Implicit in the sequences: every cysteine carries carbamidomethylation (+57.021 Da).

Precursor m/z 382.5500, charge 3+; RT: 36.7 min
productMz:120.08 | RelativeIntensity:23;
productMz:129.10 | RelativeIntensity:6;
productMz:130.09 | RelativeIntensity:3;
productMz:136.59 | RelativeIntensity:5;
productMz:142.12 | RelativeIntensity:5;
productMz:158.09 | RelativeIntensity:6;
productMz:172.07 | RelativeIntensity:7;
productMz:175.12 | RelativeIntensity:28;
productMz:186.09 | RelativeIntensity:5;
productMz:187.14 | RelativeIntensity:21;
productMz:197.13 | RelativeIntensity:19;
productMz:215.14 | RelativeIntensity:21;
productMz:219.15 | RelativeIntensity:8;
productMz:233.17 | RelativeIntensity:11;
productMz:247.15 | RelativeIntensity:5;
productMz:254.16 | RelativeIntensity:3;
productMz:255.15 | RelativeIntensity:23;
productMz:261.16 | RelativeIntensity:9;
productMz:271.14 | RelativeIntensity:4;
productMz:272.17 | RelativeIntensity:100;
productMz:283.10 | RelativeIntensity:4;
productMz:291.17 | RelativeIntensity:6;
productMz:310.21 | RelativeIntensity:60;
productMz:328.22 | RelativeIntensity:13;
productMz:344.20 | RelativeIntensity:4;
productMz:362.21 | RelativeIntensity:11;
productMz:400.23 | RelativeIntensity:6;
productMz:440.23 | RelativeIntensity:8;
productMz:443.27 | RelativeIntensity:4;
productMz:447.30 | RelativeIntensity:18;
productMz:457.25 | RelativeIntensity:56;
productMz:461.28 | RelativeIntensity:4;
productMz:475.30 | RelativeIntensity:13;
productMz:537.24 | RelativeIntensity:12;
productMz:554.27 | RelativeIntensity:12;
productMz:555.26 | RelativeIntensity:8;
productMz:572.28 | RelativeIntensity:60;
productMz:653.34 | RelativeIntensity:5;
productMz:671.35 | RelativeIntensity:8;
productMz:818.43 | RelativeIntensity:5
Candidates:
1. LTLFVN[Deamidated]GQPR (0.99)
Molecular formula: C52H84N14O15; Mass error: +3.6 ppm; Source protein: Protein TFG (TFG, Q92734); Protein positions: 86-95; Protein's organism: Homo sapiens; Neutral mass: 1144.628 Da
Assigned peaks: 175.12 [y(1)], 272.17 [y(2)], 136.59 [y(2)^2], 400.23 [y(3)], 457.25 [y(4)], 572.28 [y(5)], 671.35 [y(6)], 215.14 [b(2)], 328.22 [b(3)], 475.30 [b(4)], 158.09 [y(1)-NH3], 254.16 [y(2)-H2O], 255.15 [y(2)-NH3], 440.23 [y(4)-NH3], 197.13 [b(2)-H2O], 310.21 [b(3)-H2O], 187.14 [a(2)], 447.30 [a(4)], 186.09 [internal-GQ], 219.15 [internal-FV-CO], 233.17 [internal-LF-CO], 247.15 [internal-FV], 261.16 [internal-LF], 344.20 [internal-TLF-H2O], 362.21 [internal-TLF], 461.28 [internal-TLFV], 120.08 [F immonium]

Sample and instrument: Sample from Homo sapiens. Enzyme used for proteolysis: trypsin. Peptide fragmentation: HCD.